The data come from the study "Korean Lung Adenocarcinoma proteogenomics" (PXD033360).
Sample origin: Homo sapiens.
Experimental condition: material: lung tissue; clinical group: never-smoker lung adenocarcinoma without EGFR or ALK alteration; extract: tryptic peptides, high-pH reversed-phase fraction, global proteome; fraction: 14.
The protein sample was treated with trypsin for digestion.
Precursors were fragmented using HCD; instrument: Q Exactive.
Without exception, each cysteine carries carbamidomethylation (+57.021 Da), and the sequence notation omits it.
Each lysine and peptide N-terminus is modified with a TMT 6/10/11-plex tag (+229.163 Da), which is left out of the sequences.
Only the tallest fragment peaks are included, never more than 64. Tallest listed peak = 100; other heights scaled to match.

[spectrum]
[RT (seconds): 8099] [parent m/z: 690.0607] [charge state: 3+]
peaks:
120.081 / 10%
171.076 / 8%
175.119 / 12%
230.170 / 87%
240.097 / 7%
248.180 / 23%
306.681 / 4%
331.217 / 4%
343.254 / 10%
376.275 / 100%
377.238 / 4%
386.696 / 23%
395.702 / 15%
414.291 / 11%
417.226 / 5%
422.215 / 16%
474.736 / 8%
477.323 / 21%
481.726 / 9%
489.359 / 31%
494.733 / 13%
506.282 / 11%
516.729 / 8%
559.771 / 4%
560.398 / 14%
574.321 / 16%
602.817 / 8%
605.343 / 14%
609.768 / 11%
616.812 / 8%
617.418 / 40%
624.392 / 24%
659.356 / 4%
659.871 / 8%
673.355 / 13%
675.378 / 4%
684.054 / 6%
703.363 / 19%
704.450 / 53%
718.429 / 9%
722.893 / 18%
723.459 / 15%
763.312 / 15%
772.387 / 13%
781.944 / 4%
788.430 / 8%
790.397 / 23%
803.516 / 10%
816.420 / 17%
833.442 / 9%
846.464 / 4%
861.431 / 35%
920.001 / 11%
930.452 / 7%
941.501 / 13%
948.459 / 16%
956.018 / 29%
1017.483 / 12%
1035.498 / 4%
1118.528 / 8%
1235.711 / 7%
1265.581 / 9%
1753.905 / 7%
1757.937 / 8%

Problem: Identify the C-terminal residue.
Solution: It is lysine (K).

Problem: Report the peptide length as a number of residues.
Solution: The peptide has 14 residues.

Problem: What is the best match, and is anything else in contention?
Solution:
* FEGNRPTNSIVFTK [0.99]

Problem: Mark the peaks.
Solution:
- 376.275: y1+
- 230.170: intact tag
- 624.392: y3+
- 477.323: y2+
- 722.893: b11++
- 816.420: b5-NH3+
- 723.459: y4+
- 673.355: b10++
- 506.282: b2+
- 120.081: imm F
- 833.442: b5+
- 616.812: b9++
- 1235.711: y9+
- 684.054: precursor-H2O+++
- 417.226: b5++
- 377.238: b1+
- 846.464: y13++
- 781.944: y12++

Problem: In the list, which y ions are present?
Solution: y1, y2, y3, y4, y9, y12 and y13.

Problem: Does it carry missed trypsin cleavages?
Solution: None were missed.